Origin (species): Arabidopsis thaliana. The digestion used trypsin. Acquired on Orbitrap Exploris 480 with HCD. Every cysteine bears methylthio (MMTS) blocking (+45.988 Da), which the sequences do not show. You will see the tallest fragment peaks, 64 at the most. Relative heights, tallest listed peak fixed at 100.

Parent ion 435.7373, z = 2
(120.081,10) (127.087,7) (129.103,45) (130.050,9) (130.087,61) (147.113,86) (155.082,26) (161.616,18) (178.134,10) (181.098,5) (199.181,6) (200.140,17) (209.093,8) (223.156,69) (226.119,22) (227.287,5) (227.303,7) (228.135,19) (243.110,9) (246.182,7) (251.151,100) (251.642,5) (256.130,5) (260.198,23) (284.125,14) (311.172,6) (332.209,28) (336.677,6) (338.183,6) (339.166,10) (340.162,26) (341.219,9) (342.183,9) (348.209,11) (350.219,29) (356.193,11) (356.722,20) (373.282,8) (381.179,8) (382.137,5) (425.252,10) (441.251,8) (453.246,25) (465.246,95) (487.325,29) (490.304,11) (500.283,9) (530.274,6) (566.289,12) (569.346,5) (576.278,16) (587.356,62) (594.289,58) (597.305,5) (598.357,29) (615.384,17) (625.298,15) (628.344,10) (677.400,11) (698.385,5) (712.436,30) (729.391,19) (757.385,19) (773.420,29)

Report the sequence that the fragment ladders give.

The precursor appears at m/z 435.7373 with charge 2+; its neutral mass is 869.460 Da.

Reading the y ions from the C-terminus, with water plus a proton (19.018) as the start:
y1 147.113: +128.095 = K
y2 246.182: +99.069 = V
y4 490.304: +244.122 = a gap (could be F + P, or L/I + M, in either order)
y5 587.356: +97.052 = P
y? 773.420: +186.064 = a gap (could be W, or A + D, or E + G, in either order)
The last y ion falls 97.05 short of MH+, which corresponds to P

b series (read from the N-terminus; start 1.007, a proton):
b2 155.082: +154.075 = a gap (could be G + P, in either order)
b3 284.125: +129.043 = E
b4 381.179: +97.054 = P
b6 625.298: +244.119 = a gap (could be F + P, or L/I + M, in either order)
From the end of the b ladder to the whole peptide (MH+, less water): 227.16 = a gap (could be K + V, in either order)

From b 155.082, y 773.420 and the neutral mass: 57.03 = G

Sequence with mass gaps: PGEP[244.119 Da]VK.

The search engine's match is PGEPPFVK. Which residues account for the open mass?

The gap of 244.119 is PF, calculated 244.121.
Total: 869.465 Da calculated, 869.460 Da from the precursor.

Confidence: 0.90
Peak identities:
120.081: F immonium
127.087: a2
129.103: y1-H2O
130.087: y1-NH3
147.113: y1
155.082: b2
246.182: y2
256.130: a3
284.125: b3
342.183: internal-PPF
381.179: b4
441.251: internal-PPFV
490.304: y4
587.356: y5
597.305: a6
625.298: b6
698.385: y6-H2O
773.420: y7